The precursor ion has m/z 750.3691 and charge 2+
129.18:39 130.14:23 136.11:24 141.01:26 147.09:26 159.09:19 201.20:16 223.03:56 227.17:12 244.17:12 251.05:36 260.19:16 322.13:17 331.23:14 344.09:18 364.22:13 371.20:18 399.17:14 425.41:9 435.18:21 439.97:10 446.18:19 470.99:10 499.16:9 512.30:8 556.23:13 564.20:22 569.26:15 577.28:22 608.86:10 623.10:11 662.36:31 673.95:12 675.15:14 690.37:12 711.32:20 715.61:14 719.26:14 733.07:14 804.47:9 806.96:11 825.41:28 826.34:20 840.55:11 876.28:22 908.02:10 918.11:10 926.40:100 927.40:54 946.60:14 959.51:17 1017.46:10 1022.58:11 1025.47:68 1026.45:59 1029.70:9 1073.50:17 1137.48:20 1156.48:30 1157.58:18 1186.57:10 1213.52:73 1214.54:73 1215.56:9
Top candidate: GTQGMVTNFEIFR
Chance of being right: 0.99
Modifications: none
Theoretical neutral mass: 1498.7238 Da
Cleavages seen: 10 of 12
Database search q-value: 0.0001
Species: Xenopus laevis
Annotated peaks:
- 141.01: b2-H2O
- 159.09: b2
- 322.13: y2
- 344.09: b4
- 435.18: y3
- 556.23: b6-H2O
- 564.20: y4
- 662.36: y11-H2O(2+)
- 675.15: b7
- 711.32: y5
- 825.41: y6
- 926.40: y7
- 927.40: y7+i
- 1025.47: y8
- 1156.48: y9
- 1157.58: y9+i
- 1213.52: y10

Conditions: The sample originates from Xenopus laevis. Experimental condition: material: egg extract; extract: biotinylated H3.3 N-terminal tail peptide pull-down, streptavidin beads. Enzymatic digestion was performed using trypsin. How were the spectra acquired? On Orbitrap Fusion, using HCD. Fragment tolerance: 0.5 m/z.